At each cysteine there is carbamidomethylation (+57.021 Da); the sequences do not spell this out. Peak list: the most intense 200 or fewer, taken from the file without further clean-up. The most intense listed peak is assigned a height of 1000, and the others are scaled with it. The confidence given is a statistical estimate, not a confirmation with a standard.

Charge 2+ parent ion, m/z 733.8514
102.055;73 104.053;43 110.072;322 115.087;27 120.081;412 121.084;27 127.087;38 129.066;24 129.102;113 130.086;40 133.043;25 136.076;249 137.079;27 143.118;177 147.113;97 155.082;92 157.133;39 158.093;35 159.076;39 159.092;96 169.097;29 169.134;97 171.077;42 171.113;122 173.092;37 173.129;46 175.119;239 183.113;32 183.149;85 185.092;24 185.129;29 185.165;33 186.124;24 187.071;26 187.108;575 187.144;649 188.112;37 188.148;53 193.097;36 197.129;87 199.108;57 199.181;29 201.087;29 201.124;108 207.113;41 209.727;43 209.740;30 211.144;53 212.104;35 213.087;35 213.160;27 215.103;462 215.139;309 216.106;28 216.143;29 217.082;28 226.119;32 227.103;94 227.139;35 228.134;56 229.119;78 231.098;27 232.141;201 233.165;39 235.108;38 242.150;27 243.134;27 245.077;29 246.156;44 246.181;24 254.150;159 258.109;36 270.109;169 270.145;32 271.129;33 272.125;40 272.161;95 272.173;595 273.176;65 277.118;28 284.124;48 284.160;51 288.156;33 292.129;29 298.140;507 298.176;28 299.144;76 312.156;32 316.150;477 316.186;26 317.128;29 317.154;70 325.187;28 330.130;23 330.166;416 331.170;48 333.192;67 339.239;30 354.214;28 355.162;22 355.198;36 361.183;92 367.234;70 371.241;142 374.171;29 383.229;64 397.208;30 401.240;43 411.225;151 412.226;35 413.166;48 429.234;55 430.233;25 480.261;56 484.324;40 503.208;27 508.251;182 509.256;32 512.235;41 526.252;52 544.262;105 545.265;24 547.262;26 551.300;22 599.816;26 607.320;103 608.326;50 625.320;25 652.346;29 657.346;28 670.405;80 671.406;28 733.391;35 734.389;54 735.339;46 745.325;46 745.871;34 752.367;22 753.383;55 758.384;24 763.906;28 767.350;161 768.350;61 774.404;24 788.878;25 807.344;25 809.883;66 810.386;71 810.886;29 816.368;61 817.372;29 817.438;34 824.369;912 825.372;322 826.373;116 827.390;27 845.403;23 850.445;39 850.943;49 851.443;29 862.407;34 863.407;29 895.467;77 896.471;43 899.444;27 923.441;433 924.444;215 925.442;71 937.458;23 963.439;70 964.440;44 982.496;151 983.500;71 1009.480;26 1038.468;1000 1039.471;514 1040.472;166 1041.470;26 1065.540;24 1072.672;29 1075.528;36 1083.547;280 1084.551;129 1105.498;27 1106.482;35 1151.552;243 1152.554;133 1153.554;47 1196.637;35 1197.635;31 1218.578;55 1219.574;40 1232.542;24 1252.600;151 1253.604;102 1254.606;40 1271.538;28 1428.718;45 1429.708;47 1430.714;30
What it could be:
#1 DVTIDVGCVFEGR (0.99)
Modified residues: only the fixed ones; Elemental formula: C62H99N17O22S; Calculated mass: 1465.6871 Da; Precursor error: +0.8 ppm; Backbone bonds with an ion: 11 of 12; Source protein: Bifunctional protein GlmU (glmU, Q0KF07); Residues: 267-279; Protein's organism: Cupriavidus necator; Neutral mass: 1465.688 Da; Residues the ladder does not order: D1-V2
Annotation: imm. E at 102.055, imm. F at 120.081, imm. F+i at 121.084, imm. C(cam) at 133.043, y1-NH3 at 158.093, EG-CO internal at 159.076, VT-CO internal at 173.129, y1 at 175.119, VT-H2O internal at 183.113, EG internal at 187.071, a2 at 187.108, TI-CO internal at 187.144, a2+i at 188.112, TI-CO internal+i at 188.148, TI-H2O internal at 197.129, VT internal at 201.124, b2 at 215.103, TI internal at 215.139, b2+i at 216.106, TI internal+i at 216.143, ID internal at 229.119, y2 at 232.141, DVG internal at 272.125, FE internal at 277.118, a3 at 288.156, b3-H2O at 298.140, b3-H2O+i at 299.144, TID-H2O internal at 312.156, b3 at 316.150, VGC internal at 317.128, b3+i at 317.154, TID internal at 330.166, TID internal+i at 331.170, y3 at 361.183, a4 at 401.240, b4-H2O at 411.225, b4-H2O+i at 412.226, b4 at 429.234, b4+i at 430.233, y4 at 508.251, y4+i at 509.256, b5-H2O at 526.252, b5 at 544.262, b5+i at 545.265, y5 at 607.320, y5+i at 608.326, b6-H2O at 625.320, y6 at 767.350, y6+i at 768.350, y7-NH3 at 807.344, y7 at 824.369, y7+i at 825.372, y7+2i at 826.373, y8 at 923.441, y8+i at 924.444, y8+2i at 925.442, y9 at 1038.468, y9+i at 1039.471, y9+2i at 1040.472, y9+3i at 1041.470, y10 at 1151.552, y10+i at 1152.554, y10+2i at 1153.554, y11 at 1252.600, y11+i at 1253.604, y11+2i at 1254.606

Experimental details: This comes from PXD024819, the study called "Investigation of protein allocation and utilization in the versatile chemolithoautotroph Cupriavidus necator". The sample comes from Cupriavidus necator H16. The sample: strain: H16 (DSM 428); genome: GCA_000009285.2; material: whole cells; setting: chemostat steady state; medium: minimal medium, ammonium limitation (fructose carbon source); dilution rate: 0.20 per hour. For digestion, trypsin was used. How were the spectra acquired? On Q Exactive HF, using HCD.